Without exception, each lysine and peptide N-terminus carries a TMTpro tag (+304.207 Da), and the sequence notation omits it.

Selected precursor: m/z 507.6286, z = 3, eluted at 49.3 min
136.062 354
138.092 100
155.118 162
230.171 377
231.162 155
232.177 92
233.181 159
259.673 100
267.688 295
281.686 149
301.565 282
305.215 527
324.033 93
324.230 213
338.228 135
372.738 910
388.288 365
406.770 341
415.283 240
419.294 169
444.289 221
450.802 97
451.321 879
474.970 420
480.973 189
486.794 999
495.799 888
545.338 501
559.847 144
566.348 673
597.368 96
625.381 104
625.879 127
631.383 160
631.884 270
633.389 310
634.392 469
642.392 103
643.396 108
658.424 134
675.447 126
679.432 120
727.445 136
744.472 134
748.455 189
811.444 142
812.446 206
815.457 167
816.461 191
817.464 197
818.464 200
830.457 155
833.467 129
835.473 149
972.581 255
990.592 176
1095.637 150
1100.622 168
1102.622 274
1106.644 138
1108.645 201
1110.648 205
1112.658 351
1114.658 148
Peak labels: y1 = 451.321, y2 = 566.348, y3 = 679.432, b1²⁺ = 231.162, b2²⁺ = 281.686, b3 = 675.447, b3²⁺ = 338.228, y4-H3PO4 = 748.455, b2-NH3 = 545.338, b3-NH3 = 658.424, b4-H3PO4 = 744.472, b4-H3PO4²⁺ = 372.738, b6-H3PO4 = 972.581, b6-H3PO4²⁺ = 486.794, prec-H3PO4³⁺ = 474.970, cleaved tag = 305.215
Potential peptides:
  RTLS[Phospho]IDK (85%)
  RTIS[Phospho]LDK (10%)
Mass alone cannot separate the I and L versions.
PTMs: phosphorylation on S4; Precursor mass error: +1.3 ppm; Bonds covered: 6 of 6; Residues whose order the peaks leave open: none

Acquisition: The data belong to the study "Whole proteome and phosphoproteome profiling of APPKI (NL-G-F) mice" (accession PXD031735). The biological source of the sample is Mus musculus. Conditions of this sample: material: brain. The protein sample was treated with trypsin for digestion. Instrument used: Q Exactive HF. Fragmentation used: HCD.